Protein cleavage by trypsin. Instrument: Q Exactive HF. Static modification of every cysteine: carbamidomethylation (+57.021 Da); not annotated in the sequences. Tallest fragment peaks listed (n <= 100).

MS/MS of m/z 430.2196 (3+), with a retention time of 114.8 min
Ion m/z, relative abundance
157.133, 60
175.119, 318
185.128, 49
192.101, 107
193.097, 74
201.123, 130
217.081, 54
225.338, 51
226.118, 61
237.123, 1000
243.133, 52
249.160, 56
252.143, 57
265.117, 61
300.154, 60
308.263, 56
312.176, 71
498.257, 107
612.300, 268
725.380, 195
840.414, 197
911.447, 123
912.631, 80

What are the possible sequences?
TYIADLNWHR
Probability correct: 99%
Alternatives: nothing close

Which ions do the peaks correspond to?
a2 237.123 | y1 175.119 | y4 612.300 | y6 840.414 | y5 725.380 | y7 911.447 | y3 498.257 | y2 312.176 | b2 265.117 | internal IA-CO 157.133 | internal IAD 300.154 | internal IA 185.128

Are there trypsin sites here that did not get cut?
Missed cleavages: none.

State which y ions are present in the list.
y1, y2, y3, y4, y5, y6 and y7.

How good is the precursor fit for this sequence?
From the calculated m/z, 430.2193, an error of +0.7 ppm follows.